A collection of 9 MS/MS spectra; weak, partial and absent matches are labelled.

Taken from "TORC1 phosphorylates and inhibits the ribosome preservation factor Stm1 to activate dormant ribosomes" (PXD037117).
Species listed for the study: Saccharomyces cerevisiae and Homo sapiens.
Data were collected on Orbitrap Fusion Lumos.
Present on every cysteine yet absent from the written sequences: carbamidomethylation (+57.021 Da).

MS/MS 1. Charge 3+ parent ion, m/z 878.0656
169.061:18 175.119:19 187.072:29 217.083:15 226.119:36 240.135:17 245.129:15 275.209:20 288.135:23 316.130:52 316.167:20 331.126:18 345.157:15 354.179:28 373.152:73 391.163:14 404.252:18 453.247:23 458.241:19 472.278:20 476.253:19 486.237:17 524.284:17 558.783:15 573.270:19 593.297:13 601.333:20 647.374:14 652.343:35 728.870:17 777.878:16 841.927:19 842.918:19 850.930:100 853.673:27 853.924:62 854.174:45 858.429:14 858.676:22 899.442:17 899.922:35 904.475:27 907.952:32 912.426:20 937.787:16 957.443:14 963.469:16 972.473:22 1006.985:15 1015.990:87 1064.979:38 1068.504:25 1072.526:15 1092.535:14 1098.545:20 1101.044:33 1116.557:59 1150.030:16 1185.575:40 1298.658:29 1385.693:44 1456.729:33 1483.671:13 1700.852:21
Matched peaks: b2-H2O 169.061, b2 187.072, internal-SE 217.083, internal-PF 245.129, y2 275.209, b3-H2O 316.130, internal-PFA 316.167, internal-SEN 331.126, b4-H2O 373.152, b4 391.163, y3 404.252, b5-H2O 486.237, y9 2+ 558.783, b6-H2O 573.270, y10-H3PO4 2+ 593.297, y5 647.374, y13-H3PO4 2+ 728.870, y15-H3PO4 2+ 850.930, y15 2+ 899.922, y7 904.475, y16-H3PO4 2+ 907.952, y17-H3PO4 2+ 972.473, y18-H3PO4 2+ 1015.990, y18 2+ 1064.979, y19-H3PO4 2+ 1072.526, y9-H2O 1098.545, y20-H3PO4 2+ 1101.044, y9 1116.557, y20 2+ 1150.030, y10-H3PO4 1185.575, y11-H3PO4 1298.658, y12-H3PO4 1385.693, y13-H3PO4 1456.729, y12 1483.671, y15-H3PO4 1700.852
Proposed sequence: EGFGLSENPFASLS(+79.97)PDEQKDEKK (confident)
Chemical formula: C111H171N28O44P
Monoisotopic mass: 2631.1742 Da
Order taken from the database: E1-G2, S6-N8, P9-A11, S12-S14, P15-D16, E17-Q18, K19-D20

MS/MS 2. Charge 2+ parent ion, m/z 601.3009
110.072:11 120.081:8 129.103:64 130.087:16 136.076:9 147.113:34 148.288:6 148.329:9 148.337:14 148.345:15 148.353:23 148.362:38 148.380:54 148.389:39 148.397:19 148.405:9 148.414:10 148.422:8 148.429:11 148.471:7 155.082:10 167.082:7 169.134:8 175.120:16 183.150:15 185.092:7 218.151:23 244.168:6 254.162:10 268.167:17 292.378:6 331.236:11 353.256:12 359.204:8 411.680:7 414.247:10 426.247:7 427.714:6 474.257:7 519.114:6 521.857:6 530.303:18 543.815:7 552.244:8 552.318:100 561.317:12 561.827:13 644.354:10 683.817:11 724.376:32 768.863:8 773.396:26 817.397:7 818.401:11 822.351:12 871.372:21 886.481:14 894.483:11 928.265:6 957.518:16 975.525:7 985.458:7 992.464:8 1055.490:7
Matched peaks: immonium F 120.081, y1-H2O 129.103, y1-NH3 130.087, y1 147.113, y2 218.151, y3 331.236, b4-H3PO4 426.247, parent-H3PO4 2+ 552.318, b6-H3PO4 644.354, b7-H3PO4 773.396, b7 871.372, b8-H3PO4 886.481, b9-H3PO4 957.518, b9 1055.490
Proposed sequence: RVTS(+79.97)FAELAK (likely); or RVT(+79.97)SFAELAK (unlikely)
Too few site-determining ions to place the modification firmly.

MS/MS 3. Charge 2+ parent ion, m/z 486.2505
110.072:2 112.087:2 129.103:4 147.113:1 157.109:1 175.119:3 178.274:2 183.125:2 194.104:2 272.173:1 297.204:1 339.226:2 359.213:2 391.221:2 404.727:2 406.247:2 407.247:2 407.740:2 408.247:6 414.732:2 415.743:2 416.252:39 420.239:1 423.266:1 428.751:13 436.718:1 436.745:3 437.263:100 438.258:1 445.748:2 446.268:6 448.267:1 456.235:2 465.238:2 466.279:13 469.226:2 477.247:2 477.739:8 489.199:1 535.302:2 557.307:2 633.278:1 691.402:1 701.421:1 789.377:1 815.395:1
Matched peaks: no assignments
Proposed sequence: none found

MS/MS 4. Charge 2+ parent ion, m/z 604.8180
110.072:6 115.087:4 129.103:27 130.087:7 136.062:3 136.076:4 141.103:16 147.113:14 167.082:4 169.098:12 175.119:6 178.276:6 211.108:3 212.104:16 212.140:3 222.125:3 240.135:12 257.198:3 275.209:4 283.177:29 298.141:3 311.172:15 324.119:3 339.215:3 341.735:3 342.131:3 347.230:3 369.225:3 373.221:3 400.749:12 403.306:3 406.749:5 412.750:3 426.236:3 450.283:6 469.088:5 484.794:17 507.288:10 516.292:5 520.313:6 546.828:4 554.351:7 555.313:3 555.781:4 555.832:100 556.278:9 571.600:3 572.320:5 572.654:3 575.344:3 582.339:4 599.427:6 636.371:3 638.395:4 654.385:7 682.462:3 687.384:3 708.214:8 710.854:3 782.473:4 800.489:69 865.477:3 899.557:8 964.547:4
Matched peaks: a2 115.087, y1-H2O 129.103, y1-NH3 130.087, y1 147.113, b3-H3PO4 212.104, b4-H3PO4 311.172, y3 347.230, y7 2+ 400.749, y8 2+ 450.283, y9-H3PO4 2+ 484.794, y10-H3PO4 2+ 520.313, internal-PKVET 555.313, parent-H3PO4 2+ 555.832, y5 575.344, internal-PKVETV 654.385, y7-H2O 782.473, y7 800.489, b9-H3PO4 865.477, y8 899.557, b10-H3PO4 964.547
Proposed sequence: AAS(+79.97)VPKVETVK (confident)
Chemical formula: C50H90N13O19P
Monoisotopic mass: 1207.6214 Da
Order taken from the database: A1-S3, P5-K6, V7-E8, T9-V10

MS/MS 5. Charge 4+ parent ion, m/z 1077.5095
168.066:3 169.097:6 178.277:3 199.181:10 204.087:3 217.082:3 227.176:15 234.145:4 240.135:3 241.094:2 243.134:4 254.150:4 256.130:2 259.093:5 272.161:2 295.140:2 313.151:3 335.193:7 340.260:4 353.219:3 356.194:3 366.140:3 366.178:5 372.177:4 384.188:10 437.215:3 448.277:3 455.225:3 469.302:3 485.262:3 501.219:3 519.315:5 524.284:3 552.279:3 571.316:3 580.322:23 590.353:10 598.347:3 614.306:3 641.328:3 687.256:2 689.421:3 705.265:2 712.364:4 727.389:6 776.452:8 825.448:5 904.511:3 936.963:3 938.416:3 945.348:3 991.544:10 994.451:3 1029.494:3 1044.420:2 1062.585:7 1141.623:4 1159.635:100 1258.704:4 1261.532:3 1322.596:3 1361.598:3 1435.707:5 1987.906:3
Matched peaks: no assignments
Proposed sequence: no peptide assigned

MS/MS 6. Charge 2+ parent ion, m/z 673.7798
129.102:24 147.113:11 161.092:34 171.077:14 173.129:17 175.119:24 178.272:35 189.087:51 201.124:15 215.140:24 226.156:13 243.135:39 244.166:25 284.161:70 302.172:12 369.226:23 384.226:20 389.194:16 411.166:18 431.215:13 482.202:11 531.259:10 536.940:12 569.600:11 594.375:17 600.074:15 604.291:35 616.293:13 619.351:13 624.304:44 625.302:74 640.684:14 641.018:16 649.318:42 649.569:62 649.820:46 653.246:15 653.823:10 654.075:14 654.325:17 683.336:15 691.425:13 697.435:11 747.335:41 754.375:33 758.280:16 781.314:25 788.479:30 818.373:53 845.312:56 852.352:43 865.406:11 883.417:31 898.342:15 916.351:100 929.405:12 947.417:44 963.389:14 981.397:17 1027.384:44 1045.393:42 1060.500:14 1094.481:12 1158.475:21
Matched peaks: y1-H2O 129.102, y1 147.113, a2 161.092, b2-H2O 171.077, internal-SL-CO 173.129, b2 189.087, internal-SL 201.124, internal-LE-CO 215.140, y2-H2O 226.156, internal-LE 243.135, y2 244.166, b3-H2O 284.161, b3 302.172, y4-H3PO4 384.226, y3 411.166, b4 431.215, y4 482.202, y7-H3PO4 747.335, y6 758.280, y7-CH4SO 781.314, y8-H3PO4 818.373, y7 845.312, y8-CH4SO 852.352, y8-H2O 898.342, y8 916.351, y9-H3PO4 947.417, y9-CH4SO 981.397, y9-H2O 1027.384, y9 1045.393, y10-H3PO4 1060.500, y10-CH4SO 1094.481, y10 1158.475
Proposed sequence: TSLEASM(+15.99)EAS(+79.97)PK (confident)
Chemical formula: C51H88N13O25PS
Monoisotopic mass: 1345.5473 Da
Order taken from the database: T1-S2, M7-E8

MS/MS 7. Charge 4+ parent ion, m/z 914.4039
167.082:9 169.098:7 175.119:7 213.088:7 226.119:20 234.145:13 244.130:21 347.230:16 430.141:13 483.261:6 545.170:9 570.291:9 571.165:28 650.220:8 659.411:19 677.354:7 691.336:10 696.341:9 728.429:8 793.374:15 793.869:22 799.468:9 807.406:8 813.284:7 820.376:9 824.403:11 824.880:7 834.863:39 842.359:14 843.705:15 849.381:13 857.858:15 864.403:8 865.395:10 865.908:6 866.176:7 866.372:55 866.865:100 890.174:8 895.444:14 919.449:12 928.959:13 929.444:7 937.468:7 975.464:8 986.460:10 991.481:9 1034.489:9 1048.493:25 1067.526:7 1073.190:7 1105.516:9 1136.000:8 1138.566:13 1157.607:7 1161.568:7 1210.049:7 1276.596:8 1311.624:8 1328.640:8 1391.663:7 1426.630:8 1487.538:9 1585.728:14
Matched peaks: no assignments
Proposed sequence: unknown

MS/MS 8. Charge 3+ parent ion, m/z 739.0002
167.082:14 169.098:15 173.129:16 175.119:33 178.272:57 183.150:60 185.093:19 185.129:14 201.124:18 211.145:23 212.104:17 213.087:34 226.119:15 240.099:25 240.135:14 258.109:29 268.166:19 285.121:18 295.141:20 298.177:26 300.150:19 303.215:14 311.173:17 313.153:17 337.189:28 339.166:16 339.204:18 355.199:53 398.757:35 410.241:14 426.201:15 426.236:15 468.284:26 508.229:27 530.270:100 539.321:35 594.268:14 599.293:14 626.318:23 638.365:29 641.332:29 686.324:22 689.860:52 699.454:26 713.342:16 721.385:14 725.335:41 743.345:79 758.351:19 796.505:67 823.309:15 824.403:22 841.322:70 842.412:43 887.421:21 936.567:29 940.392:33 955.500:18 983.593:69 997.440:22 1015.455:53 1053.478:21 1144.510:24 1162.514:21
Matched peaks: no assignments
Proposed sequence: not identified

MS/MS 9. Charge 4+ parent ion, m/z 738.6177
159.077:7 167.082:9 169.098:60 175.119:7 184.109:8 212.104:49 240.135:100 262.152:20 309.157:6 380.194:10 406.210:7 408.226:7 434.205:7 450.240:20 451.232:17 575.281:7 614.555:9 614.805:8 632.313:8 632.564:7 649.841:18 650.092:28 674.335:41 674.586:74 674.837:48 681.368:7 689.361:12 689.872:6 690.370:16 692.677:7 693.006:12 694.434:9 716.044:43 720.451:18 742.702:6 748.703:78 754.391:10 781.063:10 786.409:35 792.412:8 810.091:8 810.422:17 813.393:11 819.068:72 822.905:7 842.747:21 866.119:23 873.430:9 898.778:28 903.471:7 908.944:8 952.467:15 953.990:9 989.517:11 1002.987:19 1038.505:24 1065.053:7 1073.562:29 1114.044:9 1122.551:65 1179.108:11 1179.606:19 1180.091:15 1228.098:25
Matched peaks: b2 159.077, internal-PA 169.098, y1 175.119, internal-PN-CO 184.109, internal-PN 212.104, b3-H2O 240.135, y2 262.152, internal-PNP 309.157, internal-APNP 380.194, b5-H2O 408.226, y8 2+ 450.240, internal-PAAPN 451.232, y5 575.281, y26 4+ 674.335, y26 4+ isotope 674.586, y26 4+ 2nd isotope 674.837, y12 2+ 689.872, y19 3+ 692.677, y19 3+ isotope 693.006, y21 3+ 748.703, y23 3+ 819.068, y14 2+ 822.905, y24 3+ 842.747, y15 2+ 873.430, y26 3+ 898.778, y17-H3PO4 2+ 903.471, y16 2+ 908.944, y17 2+ 952.467, y18-H3PO4 2+ 953.990, y19-H3PO4 2+ 989.517, y18 2+ 1002.987, y19 2+ 1038.505, y21-H3PO4 2+ 1073.562, y21-NH3 2+ 1114.044, y21 2+ 1122.551, y23-H3PO4 2+ 1179.108, y23-H3PO4 2+ isotope 1179.606, b24-H2O 2+ 1180.091, y23 2+ 1228.098
Proposed sequence: ASVPAAPNPAATSATS(+79.97)VHVRSPARPSESR (likely); or ASVPAAPNPAATSATSVHVRS(+79.97)PARPSESR (unlikely); or ASVPAAPNPAATSAT(+79.97)SVHVRSPARPSESR (unlikely)
Too few site-determining ions to place the modification firmly.